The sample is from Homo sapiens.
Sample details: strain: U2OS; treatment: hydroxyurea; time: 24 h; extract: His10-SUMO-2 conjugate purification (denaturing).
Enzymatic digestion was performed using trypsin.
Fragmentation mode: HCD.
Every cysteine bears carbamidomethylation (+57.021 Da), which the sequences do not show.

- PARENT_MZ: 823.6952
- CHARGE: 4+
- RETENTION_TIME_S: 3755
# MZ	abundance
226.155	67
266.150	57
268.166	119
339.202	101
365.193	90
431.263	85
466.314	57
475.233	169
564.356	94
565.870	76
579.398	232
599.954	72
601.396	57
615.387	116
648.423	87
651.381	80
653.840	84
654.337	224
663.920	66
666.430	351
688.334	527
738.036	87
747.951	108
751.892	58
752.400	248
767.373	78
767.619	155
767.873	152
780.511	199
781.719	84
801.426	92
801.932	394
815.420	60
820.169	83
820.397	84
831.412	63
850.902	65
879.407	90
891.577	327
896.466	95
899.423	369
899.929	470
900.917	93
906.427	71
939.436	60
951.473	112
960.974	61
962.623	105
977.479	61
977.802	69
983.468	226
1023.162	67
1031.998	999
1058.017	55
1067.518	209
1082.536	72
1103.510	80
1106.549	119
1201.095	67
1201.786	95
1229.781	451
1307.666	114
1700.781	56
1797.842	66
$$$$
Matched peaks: int PK (226.155), int APP (266.150), int PAV (268.166), int PAVA (339.202), b4 (466.314), y4 (475.233), b5 (579.398), y15³⁺ (599.954), b12²⁺ (615.387), b6-H2O (648.423), b13²⁺ (663.920), b6 (666.430), y18³⁺ (688.334), b15²⁺ (747.951), y14²⁺ (850.902), b8 (891.577), y15²⁺ (899.423), y15²⁺+i (899.929), y17²⁺ (983.468), y18²⁺ (1031.998), y19²⁺ (1067.518), y22²⁺ (1201.095), a12 (1201.786), b12 (1229.781), y14 (1700.781), y15 (1797.842)
Assignment: RIPVLSPKPAVAPPAPPSSSQLCRYFPACK (probable, 90%)
Modifications: only the fixed ones
Formula: C149H239N41O39S2
Theoretical neutral mass: 3290.7420 Da
Matched intensity: 58%
Bonds covered: 10 of 29
Protein match: Zinc finger CCCH domain-containing protein 14 (ZC3H14, Q6PJT7)
Organism: Homo sapiens
Order not shown by the fragments: R1-V4, P7-K8, P9-V11, P14-A15, P17-F26, P27-K30